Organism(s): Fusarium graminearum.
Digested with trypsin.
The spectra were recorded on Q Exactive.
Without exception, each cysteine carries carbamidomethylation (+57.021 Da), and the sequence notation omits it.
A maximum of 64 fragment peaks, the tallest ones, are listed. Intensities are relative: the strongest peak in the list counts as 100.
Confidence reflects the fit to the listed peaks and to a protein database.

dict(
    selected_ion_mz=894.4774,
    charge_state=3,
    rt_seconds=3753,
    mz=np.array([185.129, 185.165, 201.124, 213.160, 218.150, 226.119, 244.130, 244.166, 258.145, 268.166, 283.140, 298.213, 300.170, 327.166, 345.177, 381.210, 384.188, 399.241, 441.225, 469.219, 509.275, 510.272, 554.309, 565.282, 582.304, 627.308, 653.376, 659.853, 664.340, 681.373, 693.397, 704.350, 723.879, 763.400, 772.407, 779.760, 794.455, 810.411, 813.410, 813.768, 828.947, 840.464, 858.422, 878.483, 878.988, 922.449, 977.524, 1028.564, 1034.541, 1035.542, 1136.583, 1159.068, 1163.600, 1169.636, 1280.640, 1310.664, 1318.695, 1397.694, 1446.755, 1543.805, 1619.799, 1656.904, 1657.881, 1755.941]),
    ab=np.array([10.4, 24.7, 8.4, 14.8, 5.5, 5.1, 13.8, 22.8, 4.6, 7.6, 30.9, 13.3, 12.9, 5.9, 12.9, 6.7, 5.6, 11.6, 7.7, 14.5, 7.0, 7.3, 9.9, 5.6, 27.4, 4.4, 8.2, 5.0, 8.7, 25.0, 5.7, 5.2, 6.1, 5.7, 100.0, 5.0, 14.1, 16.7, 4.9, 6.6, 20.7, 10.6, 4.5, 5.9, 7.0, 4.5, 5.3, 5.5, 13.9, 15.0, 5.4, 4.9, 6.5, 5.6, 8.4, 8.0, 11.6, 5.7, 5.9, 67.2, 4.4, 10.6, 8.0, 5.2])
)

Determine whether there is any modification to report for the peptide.
No, there is none to report.

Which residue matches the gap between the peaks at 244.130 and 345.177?
With a residue mass of 101.048, threonine (T) matches the gap of 101.047.

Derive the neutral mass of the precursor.
2680.410 Da. Working: subtract the proton mass 1.00728 from the m/z, then multiply by 3.

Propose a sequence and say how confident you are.
SGVTPGQWLVIPGAGGGLGHFAIQYAK (almost certain)

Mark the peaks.
y2 (218.150), y3 (381.210), y4 (509.275), y6 (693.397), y7 (840.464), y8 (977.524), y9 (1034.541), y13 (1318.695), y13^2 (659.853), y15 (1446.755), y15^2 (723.879), y16 (1543.805), y16^2 (772.407), y17 (1656.904), y17^2 (828.947), y18 (1755.941), y18^2 (878.483), b3 (244.130), b4 (345.177), b7 (627.308), y2-17 (201.124), b3-18 (226.119), b4-18 (327.166), int AI (185.129), int LV-28 (185.165), int LV (213.160), int GVT (258.145), int IPG (268.166), int PGQ (283.140), int WL (300.170), int TPGQ (384.188), int WLV (399.241), int PGQW (469.219), int PGQWL (582.304), int PGQWLV (681.373), y18^2 M+1 (878.988), y9 M+1 (1035.542)

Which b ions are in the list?
b3, b4 and b7.

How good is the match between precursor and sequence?
The theoretical m/z is 894.4781, which gives an error of -0.8 ppm.

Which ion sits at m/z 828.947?
m/z 828.947 is labelled y17^2, which refers to the last 17 residues (IPGAGGGLGHFAIQYAK), charge 2+.

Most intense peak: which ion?
The peak at m/z 772.407 comes from y16^2, that is, the last 16 residues (PGAGGGLGHFAIQYAK), charge 2+.